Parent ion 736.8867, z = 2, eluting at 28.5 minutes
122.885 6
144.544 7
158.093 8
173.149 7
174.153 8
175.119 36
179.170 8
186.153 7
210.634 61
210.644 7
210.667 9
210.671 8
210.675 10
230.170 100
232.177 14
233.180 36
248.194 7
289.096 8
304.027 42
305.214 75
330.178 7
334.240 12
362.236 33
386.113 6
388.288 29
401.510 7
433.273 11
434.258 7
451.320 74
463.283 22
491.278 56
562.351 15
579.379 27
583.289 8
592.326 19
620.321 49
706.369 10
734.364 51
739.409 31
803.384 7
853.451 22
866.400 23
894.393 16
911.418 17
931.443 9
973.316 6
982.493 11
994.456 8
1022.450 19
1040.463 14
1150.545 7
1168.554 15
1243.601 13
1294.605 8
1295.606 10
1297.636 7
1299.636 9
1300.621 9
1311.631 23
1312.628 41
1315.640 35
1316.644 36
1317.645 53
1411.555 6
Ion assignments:
  305.214 cleaved tag
  451.320 y1
  491.278 b2
  734.364 b4
  620.321 b3
  362.236 b1
  739.409 y3
  579.379 y2
  866.400 a5
  853.451 y4
  463.283 a2
  592.326 a3
  1022.450 b6
  894.393 b5
  562.351 y2-NH3
  334.240 a1
  982.493 y5
  706.369 a4
  994.456 a6
Proposed peptides:
1) [+304.2071]-GEENC[+57.0215]QK[+304.2071], probability 99%
Monoisotopic mass: 1471.7586 Da; Share of listed intensity explained: 42%; Cleavages seen: 6 of 6; Species: Rattus norvegicus; Precursor neutral mass: 1471.759 Da; Order not fixed by the main ion series: none

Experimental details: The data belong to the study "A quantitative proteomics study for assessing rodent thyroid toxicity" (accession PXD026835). The sample derives from Rattus norvegicus. Tissue lysed in RIPA buffer with inhibitors; SP3 digestion with trypsin; TMTpro 16-plex labelling; two fractions; nano-LC (UltiMate 3000, NanoMate ESI) on Q Exactive HF, top-15 data-dependent acquisition. The peptides result from digestion with trypsin. Mass spectrometer Q Exactive HF, fragmentation HCD.